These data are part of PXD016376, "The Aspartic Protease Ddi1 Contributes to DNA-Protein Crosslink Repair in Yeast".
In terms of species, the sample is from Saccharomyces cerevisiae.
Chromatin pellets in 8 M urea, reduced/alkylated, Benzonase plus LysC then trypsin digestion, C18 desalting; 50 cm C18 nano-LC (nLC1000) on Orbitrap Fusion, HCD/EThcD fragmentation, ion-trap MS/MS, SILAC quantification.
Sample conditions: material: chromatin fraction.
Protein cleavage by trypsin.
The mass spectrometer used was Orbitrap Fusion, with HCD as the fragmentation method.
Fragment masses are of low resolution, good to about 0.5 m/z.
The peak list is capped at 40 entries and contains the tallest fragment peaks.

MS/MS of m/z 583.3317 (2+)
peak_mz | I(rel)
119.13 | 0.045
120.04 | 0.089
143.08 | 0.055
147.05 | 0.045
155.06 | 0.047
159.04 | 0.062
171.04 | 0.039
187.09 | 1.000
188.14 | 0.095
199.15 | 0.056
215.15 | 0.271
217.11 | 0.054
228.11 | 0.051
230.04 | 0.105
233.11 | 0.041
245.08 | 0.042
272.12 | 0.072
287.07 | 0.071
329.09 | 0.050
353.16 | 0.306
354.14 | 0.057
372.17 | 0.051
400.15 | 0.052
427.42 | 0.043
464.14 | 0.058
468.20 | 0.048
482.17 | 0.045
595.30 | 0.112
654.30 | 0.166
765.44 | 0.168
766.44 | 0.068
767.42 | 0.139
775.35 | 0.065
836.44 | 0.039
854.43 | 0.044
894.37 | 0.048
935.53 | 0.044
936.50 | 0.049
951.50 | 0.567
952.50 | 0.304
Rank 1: TLGEGILEPTK[+8.0142]
Probability: 99%
Elemental formula: C45[13C]6H88N10[15N]2O18
Calculated monoisotopic mass: 1164.6482 Da
Precursor error: +0.6 ppm
Share of listed intensity explained: 65%
Order not fixed by the main ion series: T1-L2, G5-I6, P9-T10
Labelled peaks:
155.06,y1+ +K[+8.0142]
353.16,y3+ +PT
482.17,y4+ +E
595.30,y5+ +L
765.44,y7+ +GI
951.50,y9+ +GE
215.15,b2+ +TL
272.12,b3+ +G
464.14,y4-H2O+
187.09,a2+
354.14,y3+ M+1
766.44,y7+ M+1
952.50,y9+ M+1